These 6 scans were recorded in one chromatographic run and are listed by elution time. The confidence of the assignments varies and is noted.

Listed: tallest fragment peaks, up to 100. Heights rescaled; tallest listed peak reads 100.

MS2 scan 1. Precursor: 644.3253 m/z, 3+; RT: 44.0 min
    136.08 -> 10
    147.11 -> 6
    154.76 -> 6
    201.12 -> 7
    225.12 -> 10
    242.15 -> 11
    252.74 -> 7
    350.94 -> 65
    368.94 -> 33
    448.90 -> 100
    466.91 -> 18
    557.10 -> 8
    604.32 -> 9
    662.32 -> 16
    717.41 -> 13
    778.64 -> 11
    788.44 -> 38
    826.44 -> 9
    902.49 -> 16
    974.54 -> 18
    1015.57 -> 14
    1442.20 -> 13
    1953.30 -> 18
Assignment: LQEENDDLSVALEAEKK (high, 90%)
Calculated monoisotopic mass: 1929.9531 Da | Organism: Paramecium tetraurelia | Measured neutral mass: 1929.954 Da
Annotated peaks: {"147.11": "y1", "225.12": "b2-NH3", "242.15": "b2", "604.32": "y5", "717.41": "y6", "788.44": "y7", "974.54": "y9"}

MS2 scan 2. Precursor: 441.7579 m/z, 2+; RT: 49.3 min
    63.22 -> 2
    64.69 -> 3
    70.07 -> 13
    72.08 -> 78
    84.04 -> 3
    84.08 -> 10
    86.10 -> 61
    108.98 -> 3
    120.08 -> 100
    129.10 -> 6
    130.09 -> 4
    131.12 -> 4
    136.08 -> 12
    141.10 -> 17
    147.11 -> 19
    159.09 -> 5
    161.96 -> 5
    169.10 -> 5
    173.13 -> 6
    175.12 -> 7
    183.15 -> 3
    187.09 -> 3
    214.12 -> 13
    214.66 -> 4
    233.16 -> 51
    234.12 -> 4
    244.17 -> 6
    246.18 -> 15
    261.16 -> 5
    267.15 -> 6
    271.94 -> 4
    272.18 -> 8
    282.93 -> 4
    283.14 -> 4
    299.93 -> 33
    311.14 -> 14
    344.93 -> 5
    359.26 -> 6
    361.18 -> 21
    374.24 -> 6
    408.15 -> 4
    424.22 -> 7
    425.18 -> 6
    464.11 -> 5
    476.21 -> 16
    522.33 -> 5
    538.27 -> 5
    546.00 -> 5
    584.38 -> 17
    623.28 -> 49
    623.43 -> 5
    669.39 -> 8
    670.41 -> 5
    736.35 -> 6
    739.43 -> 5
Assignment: VNFYLVK (very high, 98%)
Calculated monoisotopic mass: 881.5011 Da | Measured neutral mass: 881.501 Da
Annotated peaks: {"72.08": "imm. V", "84.08": "imm. K-NH3", "86.10": "imm. L/I", "120.08": "imm. F", "129.10": "y1-H2O", "130.09": "y1-NH3", "136.08": "imm. Y", "147.11": "y1", "214.12": "b2", "246.18": "y2", "283.14": "internal FY-CO", "311.14": "internal FY", "359.26": "y3", "424.22": "internal FYL", "425.18": "internal NFY", "538.27": "internal NFYL", "669.39": "y5"}

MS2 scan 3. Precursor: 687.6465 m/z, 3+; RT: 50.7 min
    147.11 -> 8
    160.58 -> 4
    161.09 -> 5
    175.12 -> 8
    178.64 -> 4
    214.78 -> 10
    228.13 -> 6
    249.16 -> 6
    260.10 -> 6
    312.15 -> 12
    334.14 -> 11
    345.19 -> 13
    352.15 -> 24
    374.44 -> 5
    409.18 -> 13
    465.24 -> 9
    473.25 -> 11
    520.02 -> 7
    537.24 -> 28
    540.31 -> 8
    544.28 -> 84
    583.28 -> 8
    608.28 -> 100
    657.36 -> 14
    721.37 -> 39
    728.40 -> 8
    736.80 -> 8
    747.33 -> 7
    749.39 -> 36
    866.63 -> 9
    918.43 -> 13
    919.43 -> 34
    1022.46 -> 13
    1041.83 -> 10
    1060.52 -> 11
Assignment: TSYLYEGPQDDAIAQSM[+15.9949]R (high, 90%)
Calculated monoisotopic mass: 2059.9157 Da | Measured neutral mass: 2059.918 Da
Annotated peaks: {"161.09": "a2", "175.12": "y1", "334.14": "b3-H2O", "345.19": "y3-CH4SO", "352.15": "b3", "409.18": "y3", "465.24": "b4", "473.25": "y4-CH4SO", "537.24": "y4", "544.28": "y5-CH4SO", "608.28": "y5", "721.37": "y6", "728.40": "y7-CH4SO", "1022.46": "y9"}

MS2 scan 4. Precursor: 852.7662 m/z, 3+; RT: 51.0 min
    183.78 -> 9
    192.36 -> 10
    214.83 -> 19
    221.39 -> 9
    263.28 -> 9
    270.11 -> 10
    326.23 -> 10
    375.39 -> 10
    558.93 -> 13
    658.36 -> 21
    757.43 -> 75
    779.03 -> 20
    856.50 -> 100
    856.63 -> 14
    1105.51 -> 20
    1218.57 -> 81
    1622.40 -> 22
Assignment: ESAASNRPYELPDGNVVVIQNQR (low, 60%)
Measured neutral mass: 2555.277 Da
Annotated peaks: {"270.11": "b3-H2O", "658.36": "y5", "757.43": "y6", "856.50": "y7", "1105.51": "b10", "1218.57": "b11"}

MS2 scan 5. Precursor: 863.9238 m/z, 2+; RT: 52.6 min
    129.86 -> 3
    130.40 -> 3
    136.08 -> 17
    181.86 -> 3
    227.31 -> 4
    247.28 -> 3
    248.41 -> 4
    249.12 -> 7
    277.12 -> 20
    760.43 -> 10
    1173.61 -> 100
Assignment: FEYNPTNTTVNALSR (low, 60%)
Measured neutral mass: 1725.833 Da
Annotated peaks: {"136.08": "imm. Y", "249.12": "a2", "277.12": "b2", "760.43": "y7", "1173.61": "y11"}

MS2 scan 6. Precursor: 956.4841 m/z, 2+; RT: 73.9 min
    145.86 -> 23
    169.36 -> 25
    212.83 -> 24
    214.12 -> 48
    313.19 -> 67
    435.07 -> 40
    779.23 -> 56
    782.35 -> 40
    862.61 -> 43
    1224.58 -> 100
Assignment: NVVYLVNLSQPDFM[+15.9949]TR (high, 90%)
Calculated monoisotopic mass: 1910.9560 Da | Measured neutral mass: 1910.954 Da
Annotated peaks: {"214.12": "b2", "313.19": "b3", "782.35": "y6", "1224.58": "y10"}

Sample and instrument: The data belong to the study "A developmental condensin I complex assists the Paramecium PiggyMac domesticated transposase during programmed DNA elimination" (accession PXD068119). In terms of species, the sample is from Paramecium tetraurelia. The study asks how the Paramecium PiggyMac (Pgm) domesticated transposase and its PgmL partners are targeted during programmed DNA elimination. Proximity labelling proteomes of Pgm and PgmL4a revealed condensin I subunits, and immunoprecipitations of a developmental condensin tested its physical links to the cleavage machinery. Proximity-labelled proteins separated in gel; plugs destained, reduced (DTT), alkylated (IAA), trypsin digested, ZipTip desalted; nano-LC C18 98-min gradient on Q Exactive Plus, positive mode, Top20 HCD DDA. The digesting enzyme was trypsin.